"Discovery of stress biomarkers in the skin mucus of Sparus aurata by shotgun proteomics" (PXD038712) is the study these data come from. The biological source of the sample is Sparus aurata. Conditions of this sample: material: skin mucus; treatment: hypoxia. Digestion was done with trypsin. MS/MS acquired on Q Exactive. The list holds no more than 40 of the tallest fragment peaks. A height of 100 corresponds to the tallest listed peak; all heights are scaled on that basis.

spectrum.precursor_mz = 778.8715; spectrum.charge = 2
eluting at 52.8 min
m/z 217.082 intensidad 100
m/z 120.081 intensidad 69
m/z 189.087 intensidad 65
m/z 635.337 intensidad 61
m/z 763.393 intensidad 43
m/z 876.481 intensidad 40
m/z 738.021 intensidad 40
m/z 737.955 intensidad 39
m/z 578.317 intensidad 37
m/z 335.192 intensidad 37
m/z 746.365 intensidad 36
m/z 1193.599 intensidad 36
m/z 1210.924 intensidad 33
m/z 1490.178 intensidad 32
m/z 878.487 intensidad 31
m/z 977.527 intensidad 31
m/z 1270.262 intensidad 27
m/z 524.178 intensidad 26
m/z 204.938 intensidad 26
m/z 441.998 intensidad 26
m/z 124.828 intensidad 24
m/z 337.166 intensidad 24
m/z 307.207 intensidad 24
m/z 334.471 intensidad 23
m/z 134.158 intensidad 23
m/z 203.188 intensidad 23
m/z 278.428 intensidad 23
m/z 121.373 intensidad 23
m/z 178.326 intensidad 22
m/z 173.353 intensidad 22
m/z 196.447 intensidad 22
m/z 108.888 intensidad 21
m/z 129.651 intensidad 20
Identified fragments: b2 = 217.08; immonium F = 120.08; a2 = 189.09; y7 = 635.34; y8 = 763.39; y9 = 876.48; y6 = 578.32; y3 = 335.19; y8-NH3 = 746.37; y12 = 1193.60; y10 = 977.53
Candidates, best first: {"SEFDTTLQGTAASTK": "90%"}
Precursor mass error: -5.2 ppm; Matched intensity: 49%; Backbone bonds with an ion: 8 of 14; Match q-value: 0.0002; Neutral mass: 1555.728 Da; Order not shown by the fragments: S1-E2, D4-T5, T10-A12, S13-K15